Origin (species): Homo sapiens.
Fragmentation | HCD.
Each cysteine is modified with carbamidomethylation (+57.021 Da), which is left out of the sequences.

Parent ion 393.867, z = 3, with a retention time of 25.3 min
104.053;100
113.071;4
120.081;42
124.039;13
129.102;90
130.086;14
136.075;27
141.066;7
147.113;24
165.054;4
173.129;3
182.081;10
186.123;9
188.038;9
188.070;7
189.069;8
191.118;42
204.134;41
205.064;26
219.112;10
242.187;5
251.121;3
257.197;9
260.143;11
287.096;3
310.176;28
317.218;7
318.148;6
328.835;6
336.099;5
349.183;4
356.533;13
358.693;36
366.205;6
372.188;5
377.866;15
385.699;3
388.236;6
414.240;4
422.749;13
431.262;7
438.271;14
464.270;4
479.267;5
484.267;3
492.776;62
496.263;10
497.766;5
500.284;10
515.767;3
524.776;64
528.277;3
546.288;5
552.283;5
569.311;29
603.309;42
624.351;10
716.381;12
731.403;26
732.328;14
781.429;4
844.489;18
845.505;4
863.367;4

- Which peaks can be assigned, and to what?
  104.053,immonium M
129.102,y1-H2O
130.086,y1-NH3
147.113,y1
186.123,y2-H2O
189.069,b2
204.134,y2
287.096,GDN internal
317.218,y3
318.148,GM(ox)L internal
366.205,y7(2+)
422.749,y8(2+)
431.262,y4
492.776,y10-CH4SO(2+)
496.263,y9(2+)
515.767,y10-H2O(2+)
524.776,y10(2+)
528.277,y5-H2O
546.288,y5
603.309,y6
731.403,y7
844.489,y8
863.367,b8

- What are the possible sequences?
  {"MGM(ox)LKGDNLGK": "98%"}